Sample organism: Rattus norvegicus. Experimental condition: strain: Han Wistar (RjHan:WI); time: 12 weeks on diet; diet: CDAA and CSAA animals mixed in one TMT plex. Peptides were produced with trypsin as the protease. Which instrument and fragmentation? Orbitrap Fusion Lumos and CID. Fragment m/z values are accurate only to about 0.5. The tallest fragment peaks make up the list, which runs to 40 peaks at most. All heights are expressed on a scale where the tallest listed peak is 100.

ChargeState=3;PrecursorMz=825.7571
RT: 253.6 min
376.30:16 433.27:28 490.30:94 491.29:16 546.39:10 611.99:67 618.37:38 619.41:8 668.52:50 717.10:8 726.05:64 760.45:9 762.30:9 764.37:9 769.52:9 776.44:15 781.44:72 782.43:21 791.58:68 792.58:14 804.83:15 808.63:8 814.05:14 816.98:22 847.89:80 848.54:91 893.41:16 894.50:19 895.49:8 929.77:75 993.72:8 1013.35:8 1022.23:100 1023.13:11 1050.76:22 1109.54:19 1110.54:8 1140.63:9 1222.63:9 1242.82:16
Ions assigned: 1022.23 b16^2 | 490.30 y3 | 847.89 b13^2 | 929.77 b14^2 | 781.44 y5 | 791.58 b12^2 | 611.99 b9^2 | 726.05 b11^2 | 668.52 b10^2 | 618.37 y4 | 433.27 y2 | 1050.76 b17^2 | 782.43 y5 M+1 | 1109.54 b8 | 894.50 y6 | 491.29 y3 M+1 | 893.41 b6 | 376.30 y1 | 1222.63 b9 | 1140.63 y8 | 762.30 b5 | 764.37 y5-NH3 | 619.41 y4 M+1 | 717.10 b11-H2O^2 | 993.72 b15^2 | 1110.54 b8 M+1 | 895.49 y6 M+1
Putative peptide: [TMT6plex]-SGTTWMSEILDMIYQGGK[TMT6plex] [confident, 99%]
Mods: a TMT 6/10/11-plex tag on the N-terminus and a TMT 6/10/11-plex tag on K18
Formula: C104[13C]8H177N23[15N]2O33S2
Monoisotopic mass: 2474.2591 Da
Error: -3.9 ppm
Matched intensity: 79%
Bonds covered: 12 of 17
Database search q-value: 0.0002
Taxon: Rattus norvegicus
Neutral mass: 2474.249 Da